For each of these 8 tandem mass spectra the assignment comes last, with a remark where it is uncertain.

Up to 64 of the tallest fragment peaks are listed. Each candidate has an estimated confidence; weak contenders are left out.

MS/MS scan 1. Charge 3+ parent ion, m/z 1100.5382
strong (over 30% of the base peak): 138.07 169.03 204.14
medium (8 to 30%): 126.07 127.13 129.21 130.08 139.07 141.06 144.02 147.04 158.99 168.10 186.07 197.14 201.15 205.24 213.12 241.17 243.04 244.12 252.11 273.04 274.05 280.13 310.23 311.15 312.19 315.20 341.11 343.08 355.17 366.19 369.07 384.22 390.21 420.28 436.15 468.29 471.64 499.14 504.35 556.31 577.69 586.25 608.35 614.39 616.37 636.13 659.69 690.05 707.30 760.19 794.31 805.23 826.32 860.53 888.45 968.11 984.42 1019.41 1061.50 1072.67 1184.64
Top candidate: unassigned

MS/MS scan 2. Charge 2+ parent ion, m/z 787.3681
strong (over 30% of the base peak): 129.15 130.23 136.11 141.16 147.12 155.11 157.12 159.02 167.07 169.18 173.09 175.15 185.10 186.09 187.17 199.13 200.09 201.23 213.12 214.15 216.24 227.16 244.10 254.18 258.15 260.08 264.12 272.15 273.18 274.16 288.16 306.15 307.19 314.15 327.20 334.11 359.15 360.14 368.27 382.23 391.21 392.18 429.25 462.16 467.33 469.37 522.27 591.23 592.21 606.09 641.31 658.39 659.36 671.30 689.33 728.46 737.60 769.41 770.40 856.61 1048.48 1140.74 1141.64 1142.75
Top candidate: KGC(+57.02)SKQDPEDNAPK, probability 0.99
Modifications: carbamidomethylation on C3 | Bonds covered: 7 of 13
Matched peaks: 147.12 = y1, 244.10 = y2, 429.25 = y4, 770.40 = y7, 1141.64 = y10, 186.09 = b2, 689.33 = b6, 129.15 = y1-H2O, 671.30 = b6-H2O, 1142.75 = y10 iso1

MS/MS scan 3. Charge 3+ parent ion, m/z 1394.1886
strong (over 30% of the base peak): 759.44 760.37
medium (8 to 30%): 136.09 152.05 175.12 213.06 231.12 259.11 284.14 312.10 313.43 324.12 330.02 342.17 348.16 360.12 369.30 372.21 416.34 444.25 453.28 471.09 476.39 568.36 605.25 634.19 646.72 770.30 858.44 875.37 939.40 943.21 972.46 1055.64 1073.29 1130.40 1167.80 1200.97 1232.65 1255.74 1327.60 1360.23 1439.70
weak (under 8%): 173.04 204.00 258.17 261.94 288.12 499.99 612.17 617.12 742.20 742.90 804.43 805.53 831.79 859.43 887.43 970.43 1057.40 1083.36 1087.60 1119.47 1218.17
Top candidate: no confident match

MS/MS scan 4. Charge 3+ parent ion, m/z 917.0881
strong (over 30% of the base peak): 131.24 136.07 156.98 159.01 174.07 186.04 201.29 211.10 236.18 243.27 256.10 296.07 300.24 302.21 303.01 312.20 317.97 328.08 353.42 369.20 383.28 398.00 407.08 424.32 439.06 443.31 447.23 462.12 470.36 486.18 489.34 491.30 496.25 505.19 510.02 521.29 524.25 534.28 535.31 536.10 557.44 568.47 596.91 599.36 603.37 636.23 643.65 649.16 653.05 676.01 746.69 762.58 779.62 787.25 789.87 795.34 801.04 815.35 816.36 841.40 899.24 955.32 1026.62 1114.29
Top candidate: no reliable match

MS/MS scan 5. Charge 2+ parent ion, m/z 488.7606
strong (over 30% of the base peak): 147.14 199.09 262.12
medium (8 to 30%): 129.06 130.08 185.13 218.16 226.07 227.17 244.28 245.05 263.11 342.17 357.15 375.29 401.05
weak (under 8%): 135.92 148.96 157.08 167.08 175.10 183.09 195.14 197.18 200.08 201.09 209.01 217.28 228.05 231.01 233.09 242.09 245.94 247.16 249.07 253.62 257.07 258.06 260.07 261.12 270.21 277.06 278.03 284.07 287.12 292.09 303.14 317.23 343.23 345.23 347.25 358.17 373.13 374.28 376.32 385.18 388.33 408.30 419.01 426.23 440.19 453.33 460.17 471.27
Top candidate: M(+15.99)VQNLLDK, probability 0.60; else none of these, probability 0.40
Matched peaks: 147.14 = y1, 262.12 = y2, 129.06 = y1-H2O, 130.08 = y1-NH3, 347.25 = a3, 357.15 = b3-H2O or y3-H2O, 375.29 = y3 or b3

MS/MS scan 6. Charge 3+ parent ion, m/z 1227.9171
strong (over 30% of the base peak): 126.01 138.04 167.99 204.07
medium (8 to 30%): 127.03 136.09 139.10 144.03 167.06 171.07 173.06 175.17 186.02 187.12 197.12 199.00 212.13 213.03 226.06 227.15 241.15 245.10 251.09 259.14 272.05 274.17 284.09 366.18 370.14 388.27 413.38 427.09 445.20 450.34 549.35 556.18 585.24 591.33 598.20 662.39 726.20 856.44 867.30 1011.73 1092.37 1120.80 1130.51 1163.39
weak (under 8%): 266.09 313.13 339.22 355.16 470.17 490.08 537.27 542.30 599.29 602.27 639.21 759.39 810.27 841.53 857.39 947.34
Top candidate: no reliable match

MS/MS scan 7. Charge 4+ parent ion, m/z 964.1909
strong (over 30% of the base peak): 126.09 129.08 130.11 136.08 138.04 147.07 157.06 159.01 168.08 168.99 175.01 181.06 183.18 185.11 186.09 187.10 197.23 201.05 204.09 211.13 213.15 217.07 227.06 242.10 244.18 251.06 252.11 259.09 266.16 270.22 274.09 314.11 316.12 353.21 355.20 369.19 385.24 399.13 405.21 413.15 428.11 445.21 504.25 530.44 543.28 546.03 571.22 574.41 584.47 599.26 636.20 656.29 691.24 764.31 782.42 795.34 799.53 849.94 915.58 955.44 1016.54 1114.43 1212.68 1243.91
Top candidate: unassigned

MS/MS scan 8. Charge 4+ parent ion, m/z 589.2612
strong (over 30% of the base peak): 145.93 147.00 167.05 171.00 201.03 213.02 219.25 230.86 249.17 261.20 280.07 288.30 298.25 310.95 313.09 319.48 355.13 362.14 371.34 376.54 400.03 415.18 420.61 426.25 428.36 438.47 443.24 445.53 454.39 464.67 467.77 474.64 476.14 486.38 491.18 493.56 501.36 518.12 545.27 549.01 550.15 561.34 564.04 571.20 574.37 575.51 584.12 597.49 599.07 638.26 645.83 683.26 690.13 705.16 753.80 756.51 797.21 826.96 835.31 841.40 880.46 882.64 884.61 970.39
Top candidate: unassigned

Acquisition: Derived from Mus musculus. Instrument for these spectra: Orbitrap Fusion Lumos. Fragment masses are of low resolution, good to about 0.5 m/z.